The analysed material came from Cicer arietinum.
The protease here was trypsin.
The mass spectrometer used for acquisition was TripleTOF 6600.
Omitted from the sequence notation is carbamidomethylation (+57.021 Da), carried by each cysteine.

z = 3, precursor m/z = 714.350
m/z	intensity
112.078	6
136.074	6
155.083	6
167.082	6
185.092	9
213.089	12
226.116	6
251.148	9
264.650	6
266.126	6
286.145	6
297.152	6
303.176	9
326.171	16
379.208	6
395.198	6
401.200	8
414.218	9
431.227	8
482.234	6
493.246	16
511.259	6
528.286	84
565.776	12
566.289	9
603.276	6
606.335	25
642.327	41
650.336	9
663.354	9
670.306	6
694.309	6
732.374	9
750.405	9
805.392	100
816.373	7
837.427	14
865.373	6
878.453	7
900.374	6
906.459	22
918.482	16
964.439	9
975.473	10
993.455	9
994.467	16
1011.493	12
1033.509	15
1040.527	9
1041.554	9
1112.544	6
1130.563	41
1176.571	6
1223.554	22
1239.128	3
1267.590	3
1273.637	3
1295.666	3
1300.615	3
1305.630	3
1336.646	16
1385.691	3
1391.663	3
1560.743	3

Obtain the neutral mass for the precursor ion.
Multiplying (m/z − 1.00728) by 3 gives a neutral mass of 2140.028 Da.

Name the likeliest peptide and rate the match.
LHQNIGSSSSPDIYNPQAGR (99%)

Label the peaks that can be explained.
136.074 imm. Y; 167.082 int. SP-H2O; 185.092 int. SP; 226.116 int. PQ; 251.148 b2; 264.650 y5²⁺; 266.126 int. HQ; 286.145 y3-NH3; 303.176 y3; 326.171 int. PDI; 379.208 b3; 414.218 y4-NH3; 493.246 b4; 511.259 y5-NH3; 528.286 y5; 565.776 y10²⁺; 603.276 b12-H2O²⁺; 606.335 b5; 642.327 y6; 663.354 b6; 732.374 b7-H2O; 805.392 y7; 816.373 y16-NH3²⁺; 837.427 b8; 906.459 b9-H2O; 918.482 y8; 994.467 b10-NH3; 1011.493 b10; 1033.509 y9; 1112.544 y10-H2O; 1130.563 y10; 1223.554 b12; 1336.646 b13; 1391.663 y13